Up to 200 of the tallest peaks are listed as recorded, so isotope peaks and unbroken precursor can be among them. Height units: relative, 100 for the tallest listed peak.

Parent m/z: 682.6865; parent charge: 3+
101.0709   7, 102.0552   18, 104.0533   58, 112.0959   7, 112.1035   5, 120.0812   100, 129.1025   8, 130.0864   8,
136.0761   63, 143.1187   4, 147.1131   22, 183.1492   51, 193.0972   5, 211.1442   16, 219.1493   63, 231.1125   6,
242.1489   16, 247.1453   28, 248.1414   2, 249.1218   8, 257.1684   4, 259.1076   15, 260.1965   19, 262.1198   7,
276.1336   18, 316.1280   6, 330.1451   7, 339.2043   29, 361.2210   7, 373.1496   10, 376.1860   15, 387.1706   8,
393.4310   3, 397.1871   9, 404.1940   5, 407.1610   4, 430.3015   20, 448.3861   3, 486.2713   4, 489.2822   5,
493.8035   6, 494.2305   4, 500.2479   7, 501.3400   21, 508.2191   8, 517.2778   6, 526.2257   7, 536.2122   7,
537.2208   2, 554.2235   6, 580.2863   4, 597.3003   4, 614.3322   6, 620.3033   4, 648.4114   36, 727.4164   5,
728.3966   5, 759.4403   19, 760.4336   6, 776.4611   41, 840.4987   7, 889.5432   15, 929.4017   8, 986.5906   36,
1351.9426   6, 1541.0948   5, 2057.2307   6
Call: FVEFGGYEMPIQFAGIIK (confidence 0.99)
Modified residues: none; Monoisotopic mass: 2045.0332 Da; Mass error: +2.2 ppm; Matched intensity: 78%; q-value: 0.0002; From protein: aminomethyltransferase (gcvT, S5ZVJ4); Location: 17-34; Precursor neutral mass: 2045.038 Da
Annotation:
- Q immonium, 101.0709
- E immonium, 102.0552
- M immonium, 104.0533
- F immonium, 120.0812
- y1-H2O, 129.1025
- y1-NH3, 130.0864
- Y immonium, 136.0761
- y1, 147.1131
- int. PI-CO, 183.1492
- int. PI, 211.1442
- a2, 219.1493
- int. IQ, 242.1489
- b2, 247.1453
- y2, 260.1965
- int. FGG, 262.1198
- int. QF, 276.1336
- int. PIQ, 339.2043
- b3, 376.1860
- int. QFAG, 404.1940
- y4, 430.3015
- int. PIQF, 486.2713
- y9^2, 493.8035
- y5, 501.3400
- b5, 580.2863
- int. PIQFAG, 614.3322
- y6, 648.4114
- y7-NH3, 759.4403
- y7, 776.4611
- y8, 889.5432
- b8, 929.4017
- y9, 986.5906

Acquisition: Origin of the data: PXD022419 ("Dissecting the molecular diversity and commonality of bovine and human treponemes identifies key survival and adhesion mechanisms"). Conditions of this sample: organism: Treponema pedis; material: cell pellet. The protein sample was treated with trypsin for digestion. Data were collected on Q Exactive.